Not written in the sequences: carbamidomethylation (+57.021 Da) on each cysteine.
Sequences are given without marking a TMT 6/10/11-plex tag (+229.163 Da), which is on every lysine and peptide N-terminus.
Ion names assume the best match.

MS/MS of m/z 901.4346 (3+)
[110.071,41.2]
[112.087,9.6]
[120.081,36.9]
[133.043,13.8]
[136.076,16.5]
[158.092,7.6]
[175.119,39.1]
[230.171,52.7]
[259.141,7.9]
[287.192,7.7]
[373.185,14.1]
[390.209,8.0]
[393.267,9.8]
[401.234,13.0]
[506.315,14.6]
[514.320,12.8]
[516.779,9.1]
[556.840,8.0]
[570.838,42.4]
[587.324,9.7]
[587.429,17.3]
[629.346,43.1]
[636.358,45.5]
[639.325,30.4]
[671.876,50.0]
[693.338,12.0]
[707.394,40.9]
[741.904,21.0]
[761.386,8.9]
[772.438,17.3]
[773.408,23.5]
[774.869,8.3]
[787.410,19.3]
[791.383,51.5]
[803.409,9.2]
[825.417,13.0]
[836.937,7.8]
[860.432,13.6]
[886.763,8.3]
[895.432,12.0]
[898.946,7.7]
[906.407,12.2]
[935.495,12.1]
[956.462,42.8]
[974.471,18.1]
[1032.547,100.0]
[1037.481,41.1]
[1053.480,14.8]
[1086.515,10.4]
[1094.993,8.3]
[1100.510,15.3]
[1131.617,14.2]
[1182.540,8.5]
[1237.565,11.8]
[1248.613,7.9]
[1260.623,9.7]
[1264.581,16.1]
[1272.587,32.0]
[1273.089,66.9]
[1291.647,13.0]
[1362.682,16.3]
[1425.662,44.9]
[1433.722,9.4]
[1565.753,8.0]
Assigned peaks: 112.09: Imm-R-NH3, 120.08: Imm-F, 133.04: Imm-C(cam), 158.09: y1-NH3, 175.12: y1, 230.17: intact tag, 259.14: y2-NH3, 287.19: b1, 373.19: y3-NH3, 390.21: y3, 401.23: b2, 514.32: b3, 629.35: b4, 639.33: b10^2, 761.39: b12^2, 791.38: y6, 803.41: b6, 825.42: b13^2, 860.43: b7, 895.43: precursor-H2O^3, 898.95: b14^2, 906.41: y7, 956.46: b15^2, 974.47: b8, 1037.48: y17^2, 1053.48: y8, 1094.99: y18^2, 1100.51: b17^2, 1260.62: b10-NH3, 1425.66: y11
First choice: GNLDSSGNFRPFQFDCQLNTR - 0.99
Calculated mass: 2701.2870 Da | Mass error: -1.9 ppm | Bonds covered: 15 of 20 | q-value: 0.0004 | Protein match: Uncharacterized protein (Synpcc7942_0422, Q31R65) | Taxon: Synechococcus elongatus | Residues the ladder does not order: F9-R10, P11-F12, C16-Q17, N19-T20

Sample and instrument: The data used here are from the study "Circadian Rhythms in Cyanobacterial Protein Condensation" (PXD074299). Sample origin: Synechococcus elongatus PCC 7942 = FACHB-805. The study asks how the circadian clock controls glycogen metabolism in the cyanobacterium Synechococcus elongatus PCC 7942, focusing on rhythmic condensation of glycogen synthase GlgA. Cells collected at dawn and dusk were separated into insoluble pellet and soluble supernatant fractions, and their proteomes were compared by TMT-labelled quantitative proteomics. The sample: strain: PCC 7942; time: dawn; extract: soluble supernatant fraction. The protease used was trypsin. Instrument: Orbitrap Fusion Lumos (fragmentation by HCD).